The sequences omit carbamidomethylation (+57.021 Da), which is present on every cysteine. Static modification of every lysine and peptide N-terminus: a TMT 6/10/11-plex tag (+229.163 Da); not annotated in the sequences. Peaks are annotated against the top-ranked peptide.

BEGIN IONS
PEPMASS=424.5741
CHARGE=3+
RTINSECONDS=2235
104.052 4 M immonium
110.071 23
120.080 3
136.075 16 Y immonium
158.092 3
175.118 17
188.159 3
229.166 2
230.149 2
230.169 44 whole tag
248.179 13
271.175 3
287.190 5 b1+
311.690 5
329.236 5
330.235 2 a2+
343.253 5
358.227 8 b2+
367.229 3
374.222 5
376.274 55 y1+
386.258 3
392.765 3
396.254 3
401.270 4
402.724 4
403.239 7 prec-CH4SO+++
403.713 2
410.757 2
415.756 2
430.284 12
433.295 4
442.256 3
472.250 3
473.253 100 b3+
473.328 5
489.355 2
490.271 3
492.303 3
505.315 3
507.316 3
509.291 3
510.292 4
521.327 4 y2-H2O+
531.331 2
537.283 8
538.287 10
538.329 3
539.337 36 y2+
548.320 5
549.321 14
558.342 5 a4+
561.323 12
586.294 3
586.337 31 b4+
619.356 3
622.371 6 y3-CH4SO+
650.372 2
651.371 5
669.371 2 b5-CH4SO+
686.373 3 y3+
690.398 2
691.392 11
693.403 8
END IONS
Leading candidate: GADIM[Oxidation]YK
Estimated probability: 99%
Mods: oxidation on M5
Molecular formula: C51[13C]8H96N10[15N]2O16S
Calculated mass: 1270.6997 Da
Error: +0.6 ppm
Intensity explained: 56%
Residues whose order the peaks leave open: none

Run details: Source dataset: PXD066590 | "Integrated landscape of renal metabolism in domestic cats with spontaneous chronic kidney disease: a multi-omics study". The sample was taken from Felis catus. Sample details: material: kidney cortex. The proteins underwent trypsin digestion. The peptides were measured on Orbitrap Fusion Lumos.